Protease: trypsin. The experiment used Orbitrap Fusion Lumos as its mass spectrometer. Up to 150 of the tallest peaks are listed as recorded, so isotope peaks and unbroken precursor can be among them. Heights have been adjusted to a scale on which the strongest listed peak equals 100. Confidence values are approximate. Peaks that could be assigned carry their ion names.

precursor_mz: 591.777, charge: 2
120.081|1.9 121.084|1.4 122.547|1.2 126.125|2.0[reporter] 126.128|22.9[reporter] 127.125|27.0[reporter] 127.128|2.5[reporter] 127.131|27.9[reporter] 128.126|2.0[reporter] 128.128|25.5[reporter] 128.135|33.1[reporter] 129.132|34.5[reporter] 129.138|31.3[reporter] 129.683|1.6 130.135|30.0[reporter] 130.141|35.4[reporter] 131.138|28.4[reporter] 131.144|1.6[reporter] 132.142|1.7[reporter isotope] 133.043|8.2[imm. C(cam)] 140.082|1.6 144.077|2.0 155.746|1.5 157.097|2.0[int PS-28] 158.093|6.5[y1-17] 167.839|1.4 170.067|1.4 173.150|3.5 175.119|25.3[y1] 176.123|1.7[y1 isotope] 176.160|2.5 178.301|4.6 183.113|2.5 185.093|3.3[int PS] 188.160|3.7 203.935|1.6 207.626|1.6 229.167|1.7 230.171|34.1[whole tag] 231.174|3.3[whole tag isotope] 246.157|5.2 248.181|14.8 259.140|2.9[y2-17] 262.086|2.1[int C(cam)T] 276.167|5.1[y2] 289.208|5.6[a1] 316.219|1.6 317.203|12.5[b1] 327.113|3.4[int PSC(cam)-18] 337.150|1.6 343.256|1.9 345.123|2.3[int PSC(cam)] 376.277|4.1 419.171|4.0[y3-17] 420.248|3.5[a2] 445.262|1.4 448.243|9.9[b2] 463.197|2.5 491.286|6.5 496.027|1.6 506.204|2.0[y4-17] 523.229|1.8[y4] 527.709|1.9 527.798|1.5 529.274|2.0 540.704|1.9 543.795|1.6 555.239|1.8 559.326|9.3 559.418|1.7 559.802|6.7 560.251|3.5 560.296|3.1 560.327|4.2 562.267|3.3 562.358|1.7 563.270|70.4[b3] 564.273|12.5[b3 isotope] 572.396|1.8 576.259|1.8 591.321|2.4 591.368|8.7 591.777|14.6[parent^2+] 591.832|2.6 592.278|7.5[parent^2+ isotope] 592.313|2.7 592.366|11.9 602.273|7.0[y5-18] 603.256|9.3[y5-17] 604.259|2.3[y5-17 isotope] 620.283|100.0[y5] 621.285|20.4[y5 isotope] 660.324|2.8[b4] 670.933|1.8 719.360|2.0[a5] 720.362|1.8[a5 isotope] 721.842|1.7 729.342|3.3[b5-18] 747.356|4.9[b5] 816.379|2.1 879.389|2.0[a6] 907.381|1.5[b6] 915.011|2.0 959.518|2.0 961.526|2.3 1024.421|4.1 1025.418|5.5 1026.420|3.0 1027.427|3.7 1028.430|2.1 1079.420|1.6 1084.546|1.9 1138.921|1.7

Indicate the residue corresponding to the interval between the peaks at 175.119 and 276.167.
The peaks are 101.048 apart, matching threonine (T) with residue mass 101.048.

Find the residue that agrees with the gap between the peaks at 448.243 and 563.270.
Observed 115.027, residue mass 115.027, matched to aspartate (D).

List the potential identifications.
* (tmt)-SMDPSC(cam)TR - very high, 99%

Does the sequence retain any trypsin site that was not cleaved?
The peptide contains none.

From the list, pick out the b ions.
b1, b2, b3, b4, b5 and b6.

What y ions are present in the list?
y1, y2, y4 and y5.

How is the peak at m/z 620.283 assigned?
The ion observed at m/z 620.283 is y5. It represents the last 5 residues (PSCTR), charge 1+.